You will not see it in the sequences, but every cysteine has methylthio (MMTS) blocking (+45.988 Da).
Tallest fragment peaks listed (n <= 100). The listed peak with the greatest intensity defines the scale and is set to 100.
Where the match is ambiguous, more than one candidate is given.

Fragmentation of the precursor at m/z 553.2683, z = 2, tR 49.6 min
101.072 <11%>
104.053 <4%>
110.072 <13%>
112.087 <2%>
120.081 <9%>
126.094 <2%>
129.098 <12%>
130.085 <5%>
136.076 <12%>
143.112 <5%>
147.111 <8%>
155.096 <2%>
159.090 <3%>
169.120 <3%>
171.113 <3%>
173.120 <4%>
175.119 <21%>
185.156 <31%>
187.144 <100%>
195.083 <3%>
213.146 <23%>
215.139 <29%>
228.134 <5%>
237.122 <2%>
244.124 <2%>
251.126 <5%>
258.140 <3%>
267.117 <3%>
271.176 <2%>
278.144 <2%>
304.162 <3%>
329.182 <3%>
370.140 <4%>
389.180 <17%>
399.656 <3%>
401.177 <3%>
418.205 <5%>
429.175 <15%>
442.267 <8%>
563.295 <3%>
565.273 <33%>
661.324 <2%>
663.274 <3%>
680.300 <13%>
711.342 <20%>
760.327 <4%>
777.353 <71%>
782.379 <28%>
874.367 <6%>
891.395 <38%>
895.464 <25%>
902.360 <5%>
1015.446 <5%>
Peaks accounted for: 187.144 is a2, 777.353 is y6, 891.395 is y7, 565.273 is y4, 215.139 is b2, 175.119 is y1, 389.180 is y6^2, 680.300 is y5, 120.081 is imm F, 874.367 is y7-NH3, 418.205 is y3, 228.134 is internal LN, 760.327 is y6-NH3, 401.177 is y3-NH3, 304.162 is y2, 663.274 is y5-NH3, 329.182 is b3, 112.087 is imm R-NH3
Leading candidate: TLNPDFNER
Reliability: 0.99
Also possible: -
Calculated mass: 1104.5200 Da; Share of listed intensity explained: 57%; Backbone bonds with an ion: 7 of 8; From protein: Extended synaptotagmin-1 (ESYT1, A0A8V1A0A0); Residues: 1258-1266; Protein's organism: Gallus gallus

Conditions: The sample material stems from Gallus gallus. The sample: strain: specific-pathogen-free White Leghorn; material: spleen; time: 4 days post-infection. The protease here was trypsin. The instrument in this experiment was Q Exactive.